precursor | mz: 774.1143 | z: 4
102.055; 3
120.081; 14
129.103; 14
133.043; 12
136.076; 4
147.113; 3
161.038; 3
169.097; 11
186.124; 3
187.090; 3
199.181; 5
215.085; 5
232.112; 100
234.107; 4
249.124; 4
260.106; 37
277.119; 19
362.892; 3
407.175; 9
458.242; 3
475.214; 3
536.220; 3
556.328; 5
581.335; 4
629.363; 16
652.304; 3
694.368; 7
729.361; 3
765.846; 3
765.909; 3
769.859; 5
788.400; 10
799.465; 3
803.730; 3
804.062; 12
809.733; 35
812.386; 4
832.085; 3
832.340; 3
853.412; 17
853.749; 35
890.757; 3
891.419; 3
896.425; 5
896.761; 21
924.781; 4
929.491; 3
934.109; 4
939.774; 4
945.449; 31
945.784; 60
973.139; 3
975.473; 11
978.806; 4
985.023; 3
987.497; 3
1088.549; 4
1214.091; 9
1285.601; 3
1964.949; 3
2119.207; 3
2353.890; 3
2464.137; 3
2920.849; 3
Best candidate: C[Carbamidomethyl]VFEMPNENDKLNDM[Oxidation]EPSKAVPLNASK
Estimated confidence: fairly confident, 90%
Modifications: carbamidomethylation on C1 and oxidation on M15; Molecular formula: C130H209N35O46S3; Precursor error: +0.9 ppm; Protein: Vesicle-associated membrane protein-associated protein A (VAPA, Q9P0L0); Order not shown by the fragments: C1-V2, P6-D10, K11-D14, M15-E16, P17-K19, A20-V21, P22-S26
Annotated peaks: 232.112: a2, 945.784: y25+++ 13C, 260.106: b2, 853.749: y23+++ 13C, 809.733: y22+++, 945.449: y25+++, 277.119: internal FE, 853.412: y23+++, 629.363: y6, 120.081: imm F, 129.103: y1-H2O, 133.043: a1, 1214.091: y22++, 407.175: b3, 694.368: y13++, 769.859: precursor-NH3++++, 556.328: y11++, 896.425: y24+++, 249.124: internal FE-CO, 799.465: y8, 536.220: b4, 147.113: y1, 102.055: imm E, 929.491: y17++

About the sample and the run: The sample was taken from Homo sapiens. The peptides result from digestion with trypsin. Which fragmentation method? HCD.